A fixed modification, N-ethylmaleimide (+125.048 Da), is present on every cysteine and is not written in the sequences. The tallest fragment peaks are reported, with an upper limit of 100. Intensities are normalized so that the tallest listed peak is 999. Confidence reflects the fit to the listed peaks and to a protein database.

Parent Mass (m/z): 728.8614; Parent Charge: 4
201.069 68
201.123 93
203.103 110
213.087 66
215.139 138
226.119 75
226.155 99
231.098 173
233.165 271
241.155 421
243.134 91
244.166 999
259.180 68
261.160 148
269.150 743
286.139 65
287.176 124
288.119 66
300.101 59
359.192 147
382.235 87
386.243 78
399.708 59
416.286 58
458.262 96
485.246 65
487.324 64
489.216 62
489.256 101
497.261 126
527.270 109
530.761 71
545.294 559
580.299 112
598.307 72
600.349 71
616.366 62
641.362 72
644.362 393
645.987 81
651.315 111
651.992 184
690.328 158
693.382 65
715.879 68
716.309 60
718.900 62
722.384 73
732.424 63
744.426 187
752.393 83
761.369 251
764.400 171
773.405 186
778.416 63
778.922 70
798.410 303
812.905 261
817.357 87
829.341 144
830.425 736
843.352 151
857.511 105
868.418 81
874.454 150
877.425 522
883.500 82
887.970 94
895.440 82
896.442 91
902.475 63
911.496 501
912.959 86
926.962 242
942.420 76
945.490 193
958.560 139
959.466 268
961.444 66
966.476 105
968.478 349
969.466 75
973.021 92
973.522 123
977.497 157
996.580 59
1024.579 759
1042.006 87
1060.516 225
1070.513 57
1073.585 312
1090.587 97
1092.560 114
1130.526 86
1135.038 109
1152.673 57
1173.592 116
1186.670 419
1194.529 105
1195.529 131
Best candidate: AREQLEAIIKECDEVTEGEVSVDPK
Assignment confidence: 0.99
Elemental formula: C123H202N32O47S
Calculated monoisotopic mass: 2911.4121 Da
Precursor mass error: +1.5 ppm
Intensity explained: 52%
Bonds covered: 17 of 24
Precursor neutral mass: 2911.416 Da
Residues whose order the peaks leave open: A1-Q4, L5-A7, C12-D13, P24-K25
Ions assigned: {"244.166": "y2", "1024.579": "b9", "830.425": "y8", "545.294": "y5", "877.425": "b14 2+", "911.496": "b8", "644.362": "y6", "968.478": "b16-H2O 2+", "798.410": "b7", "959.466": "y9", "812.905": "b13 2+", "926.962": "b15 2+", "1060.516": "y10", "773.405": "y7", "651.992": "b16 3+", "231.098": "TE internal", "359.192": "y3", "215.139": "LE-CO internal", "580.299": "y11 2+", "203.103": "TE-CO internal", "1135.038": "b19 2+", "226.155": "y2-H2O", "458.262": "y4", "201.123": "VT internal", "243.134": "LE internal", "1042.006": "b17 2+", "883.500": "a8", "868.418": "b14-H2O 2+", "641.362": "b11 2+", "530.761": "y10 2+", "213.087": "DP internal", "288.119": "TEG internal", "485.246": "b4", "286.139": "GEV internal", "996.580": "a9", "399.708": "b7 2+", "1152.673": "b10", "1070.513": "b18 2+"}

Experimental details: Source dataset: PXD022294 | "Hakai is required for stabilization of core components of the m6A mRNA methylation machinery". Sample origin: Drosophila melanogaster. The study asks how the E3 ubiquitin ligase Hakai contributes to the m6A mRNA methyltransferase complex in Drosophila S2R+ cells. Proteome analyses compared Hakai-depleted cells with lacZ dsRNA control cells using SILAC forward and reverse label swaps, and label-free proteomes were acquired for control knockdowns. Conditions of this sample: strain: S2R+; material: cells; genotype: control knockdown (lacZ dsRNA). Protein digestion was performed with trypsin. Setup: Q Exactive Plus, HCD.